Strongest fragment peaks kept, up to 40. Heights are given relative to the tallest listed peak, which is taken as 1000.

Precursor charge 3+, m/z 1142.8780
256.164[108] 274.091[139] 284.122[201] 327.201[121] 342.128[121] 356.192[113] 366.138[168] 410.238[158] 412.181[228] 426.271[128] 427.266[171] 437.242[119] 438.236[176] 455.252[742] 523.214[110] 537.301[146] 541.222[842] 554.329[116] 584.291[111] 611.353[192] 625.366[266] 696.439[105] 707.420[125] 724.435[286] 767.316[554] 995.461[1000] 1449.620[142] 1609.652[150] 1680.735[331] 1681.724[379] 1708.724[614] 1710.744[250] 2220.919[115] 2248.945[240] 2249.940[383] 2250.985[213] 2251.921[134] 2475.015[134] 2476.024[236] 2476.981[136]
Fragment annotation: y4 = 455.252 | y5 = 584.291 | y9 = 995.461 | b6 = 554.329 | b7 = 611.353 | b8 = 724.435 | y4-H2O = 437.242 | b5-NH3 = 438.236 | b6-NH3 = 537.301 | b8-NH3 = 707.420 | a8 = 696.439 | int. PGE = 284.122 | int. GVGI = 327.201 | int. PED = 342.128 | int. VAQG = 356.192 | int. PGEQ = 412.181 | int. PGEQE = 541.222
Candidate peptides:
1. VVAQGVGIPEDSIFTMADRGEC[Carbamidomethyl]VPGEQEPEPI | 0.60

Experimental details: The sample was sourced from Homo sapiens. Recorded for this sample: material: urine; time: within 72 hours of birth; extract: MStern Blotting tryptic digest. Proteins were subjected to digestion with trypsin. Recorded with HCD fragmentation (instrument: Q Exactive).